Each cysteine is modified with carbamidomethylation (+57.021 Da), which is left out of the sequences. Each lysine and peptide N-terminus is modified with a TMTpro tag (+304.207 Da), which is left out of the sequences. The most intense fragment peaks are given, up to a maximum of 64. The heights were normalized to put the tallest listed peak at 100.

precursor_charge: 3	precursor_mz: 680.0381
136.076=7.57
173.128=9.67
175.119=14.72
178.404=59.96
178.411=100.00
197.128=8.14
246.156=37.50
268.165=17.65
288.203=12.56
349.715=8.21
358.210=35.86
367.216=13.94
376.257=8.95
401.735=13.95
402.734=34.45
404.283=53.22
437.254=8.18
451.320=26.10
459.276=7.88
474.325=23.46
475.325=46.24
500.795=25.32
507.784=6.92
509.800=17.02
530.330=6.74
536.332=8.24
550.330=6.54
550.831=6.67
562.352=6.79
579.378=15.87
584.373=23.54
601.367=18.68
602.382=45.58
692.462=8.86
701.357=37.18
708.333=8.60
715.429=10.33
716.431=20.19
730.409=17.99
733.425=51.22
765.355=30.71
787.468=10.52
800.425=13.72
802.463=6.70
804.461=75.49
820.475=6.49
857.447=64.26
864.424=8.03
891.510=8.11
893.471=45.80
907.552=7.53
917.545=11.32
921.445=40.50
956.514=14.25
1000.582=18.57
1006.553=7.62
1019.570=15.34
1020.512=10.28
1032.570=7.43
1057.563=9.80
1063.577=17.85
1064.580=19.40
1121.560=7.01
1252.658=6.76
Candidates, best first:
  VPTMALTVGVGTVM(ox)DAR (prob. 99%)
Chemical formula: C81[13C]7H153N21[15N]2O27S2 | Error: +0.1 ppm | Observed mass: 2037.092 Da | Order not fixed by the main ion series: P2-T3, T12-D15
Ion assignments:
136.076=7.57 [none]
173.128=9.67 [none]
175.119=14.72 [y1]
178.404=59.96 [none]
178.411=100.00 [none]
197.128=8.14 [none]
246.156=37.50 [y2]
268.165=17.65 [none]
288.203=12.56 [none]
349.715=8.21 [none]
358.210=35.86 [none]
367.216=13.94 [none]
376.257=8.95 [none]
401.735=13.95 [none]
402.734=34.45 [none]
404.283=53.22 [b1]
437.254=8.18 [none]
451.320=26.10 [none]
459.276=7.88 [none]
474.325=23.46 [none]
475.325=46.24 [none]
500.795=25.32 [none]
507.784=6.92 [none]
509.800=17.02 [none]
530.330=6.74 [none]
536.332=8.24 [none]
550.330=6.54 [none]
550.831=6.67 [none]
562.352=6.79 [none]
579.378=15.87 [none]
584.373=23.54 [b3-H2O]
601.367=18.68 [none]
602.382=45.58 [b3]
692.462=8.86 [none]
701.357=37.18 [y7-CH4SO]
708.333=8.60 [y6]
715.429=10.33 [none]
716.431=20.19 [none]
730.409=17.99 [none]
733.425=51.22 [b4]
765.355=30.71 [y7]
787.468=10.52 [none]
800.425=13.72 [y8-CH4SO]
802.463=6.70 [none]
804.461=75.49 [b5]
820.475=6.49 [none]
857.447=64.26 [y9-CH4SO]
864.424=8.03 [y8]
891.510=8.11 [none]
893.471=45.80 [none]
907.552=7.53 [none]
917.545=11.32 [b6]
921.445=40.50 [y9]
956.514=14.25 [y10-CH4SO]
1000.582=18.57 [b7-H2O]
1006.553=7.62 [none]
1019.570=15.34 [none]
1020.512=10.28 [y10]
1032.570=7.43 [none]
1057.563=9.80 [y11-CH4SO]
1063.577=17.85 [none]
1064.580=19.40 [none]
1121.560=7.01 [y11]
1252.658=6.76 [none]

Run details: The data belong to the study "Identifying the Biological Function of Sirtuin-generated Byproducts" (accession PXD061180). Derived from Homo sapiens. Recorded for this sample: strain: HCT116; material: cell lysate; extract: soluble fraction after 48-58 °C heat gradient; multiplexed treatments: water control, O-acetyl-ADP-ribose, ADP-ribose, nicotinamide, NAD, AMP (1 mM each). Peptides were produced with trypsin as the protease. Acquired on Orbitrap Fusion Lumos with HCD.